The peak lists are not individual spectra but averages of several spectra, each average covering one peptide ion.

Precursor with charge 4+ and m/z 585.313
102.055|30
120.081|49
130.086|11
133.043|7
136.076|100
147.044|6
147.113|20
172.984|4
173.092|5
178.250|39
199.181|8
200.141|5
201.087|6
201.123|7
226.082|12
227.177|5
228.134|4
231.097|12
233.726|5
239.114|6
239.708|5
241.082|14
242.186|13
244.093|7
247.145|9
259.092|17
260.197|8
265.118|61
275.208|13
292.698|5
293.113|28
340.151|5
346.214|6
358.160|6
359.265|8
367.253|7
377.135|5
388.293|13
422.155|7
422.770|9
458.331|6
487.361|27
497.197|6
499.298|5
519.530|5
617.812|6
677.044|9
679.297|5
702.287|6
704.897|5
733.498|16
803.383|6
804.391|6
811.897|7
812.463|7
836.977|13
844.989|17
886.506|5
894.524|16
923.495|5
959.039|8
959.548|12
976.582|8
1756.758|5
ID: YEEEVALRATAENEFVVLKK [secure]
PTMs: none; Matched intensity: 71%; Taxon: Homo sapiens; Residues whose order the peaks leave open: Y1-E2, A6-E12, N13-E14, F15-V16
Peak annotations:
136.076: immonium Y
265.118: a2
120.081: immonium F
102.055: immonium E
293.113: b2
487.361: y4
147.113: y1
844.989: y15(2+)
259.092: internal EE
733.498: y6
894.524: y16(2+)
241.082: internal EE-H2O
242.186: internal LK
388.293: y3
275.208: y2
959.548: y8-NH3
226.082: internal EN-H2O
231.097: internal EE-CO
130.086: y1-NH3
247.145: internal FV
422.770: y7-H2O(2+)
976.582: y8
959.039: y17(2+)
244.093: internal EN
422.155: b3
367.253: y6(2+)
201.087: internal AE
346.214: internal FVV
358.160: internal EEV
340.151: internal EEV-H2O
173.092: internal AT

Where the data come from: organism=Homo sapiens. Fragmentation mode: HCD.